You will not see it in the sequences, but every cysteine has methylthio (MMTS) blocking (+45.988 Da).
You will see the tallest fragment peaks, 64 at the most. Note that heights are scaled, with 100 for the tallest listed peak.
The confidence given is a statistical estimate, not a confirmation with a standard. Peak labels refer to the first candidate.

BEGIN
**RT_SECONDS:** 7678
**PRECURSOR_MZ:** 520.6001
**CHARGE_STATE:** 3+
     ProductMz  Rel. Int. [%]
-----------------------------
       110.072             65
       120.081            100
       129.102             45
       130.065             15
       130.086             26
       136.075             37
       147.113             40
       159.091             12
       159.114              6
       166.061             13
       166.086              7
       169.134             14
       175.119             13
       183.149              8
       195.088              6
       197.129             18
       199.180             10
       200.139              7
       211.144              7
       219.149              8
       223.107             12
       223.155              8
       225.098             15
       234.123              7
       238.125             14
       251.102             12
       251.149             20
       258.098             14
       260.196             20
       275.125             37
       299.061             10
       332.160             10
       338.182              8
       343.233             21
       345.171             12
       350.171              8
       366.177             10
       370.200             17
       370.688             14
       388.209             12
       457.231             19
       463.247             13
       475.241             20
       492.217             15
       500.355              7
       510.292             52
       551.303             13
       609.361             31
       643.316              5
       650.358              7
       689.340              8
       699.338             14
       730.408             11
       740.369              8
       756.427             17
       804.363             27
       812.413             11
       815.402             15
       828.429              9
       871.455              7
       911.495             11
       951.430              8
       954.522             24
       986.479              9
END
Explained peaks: 147.113 = y1 +K; 260.196 = y2 +L; 510.292 = y4 +SY; 609.361 = y5 +V; 756.427 = y6 +F; 871.455 = y7 +D; 986.479 = y8 +D; 275.125 = b2 +HH; 388.209 = b3 +L; 475.241 = b4 +S; 238.125 = b4(2+); 689.340 = b6 +VD; 345.171 = b6(2+); 804.363 = b7 +D; 951.430 = b8 +F; 129.102 = y1-H2O; 130.086 = y1-NH3; 370.200 = b3-H2O; 457.231 = b4-H2O; 223.107 = internal SY-CO; 223.155 = internal HL-CO; 251.102 = internal SY; 251.149 = internal HL; 332.160 = internal VSY-H2O; 338.182 = internal HLS; 350.171 = internal VSY; 110.072 = imm(H); 120.081 = imm(F); 136.075 = imm(Y)
Peptide: HHLSVDDFVSYLK
Reliability: near certain, 99%
Modified residues: none; Calculated monoisotopic mass: 1558.7780 Da; Bonds covered: 10 of 12; Protein match: Pre-mRNA-splicing factor SAD1 (SAD1, P43589); Residues: 208-220; Observed mass: 1558.778 Da; Order not fixed by the main ion series: S10-Y11

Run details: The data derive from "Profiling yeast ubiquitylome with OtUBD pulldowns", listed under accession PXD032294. Source species: Saccharomyces cerevisiae. The sample: material: whole cell lysate, affinity pulldown eluate; medium: YPD; time: mid-exponential phase. Proteins were digested with trypsin. MS instrument: Q Exactive.